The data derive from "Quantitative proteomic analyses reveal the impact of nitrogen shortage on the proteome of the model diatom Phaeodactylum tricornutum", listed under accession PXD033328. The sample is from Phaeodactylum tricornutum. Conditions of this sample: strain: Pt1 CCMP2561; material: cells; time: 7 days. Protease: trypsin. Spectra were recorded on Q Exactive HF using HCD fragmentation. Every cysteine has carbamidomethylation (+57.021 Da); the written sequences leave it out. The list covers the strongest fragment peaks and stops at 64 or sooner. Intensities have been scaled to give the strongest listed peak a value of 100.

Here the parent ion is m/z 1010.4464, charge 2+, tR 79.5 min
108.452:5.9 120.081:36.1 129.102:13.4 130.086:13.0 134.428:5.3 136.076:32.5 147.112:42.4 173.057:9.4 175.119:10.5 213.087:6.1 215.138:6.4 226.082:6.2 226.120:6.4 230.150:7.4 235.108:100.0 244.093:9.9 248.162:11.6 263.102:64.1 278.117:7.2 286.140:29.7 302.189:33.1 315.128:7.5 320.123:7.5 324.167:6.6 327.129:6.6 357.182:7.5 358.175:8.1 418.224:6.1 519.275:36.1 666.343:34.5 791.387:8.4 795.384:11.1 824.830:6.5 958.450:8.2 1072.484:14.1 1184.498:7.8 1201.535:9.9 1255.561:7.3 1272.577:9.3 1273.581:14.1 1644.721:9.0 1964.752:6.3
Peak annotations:
235.108,a2
263.102,b2
147.112,y1
120.081,Imm-F
519.275,y5
666.343,y6
136.076,Imm-Y
286.140,int(LGD)
1273.581,y11 isotope
1072.484,y9
129.102,y1-H2O
130.086,y1-NH3
248.162,y2
795.384,y7
244.093,int(EN)
1201.535,y10
173.057,int(GD)
1272.577,y11
1644.721,y15
958.450,y8
358.175,b3-H2O
1184.498,y10-NH3
320.123,int(FGD)
315.128,int(AEN)
230.150,y2-H2O
1255.561,y11-NH3
226.082,int(EN-H2O)
Best candidate: DFLGDEAAENYEFGDVTK
Estimated confidence: 0.99
Other contenders: -
PTMs: none
Chemical formula: C89H126N20O34
Error: +1.8 ppm
Taxon: Phaeodactylum tricornutum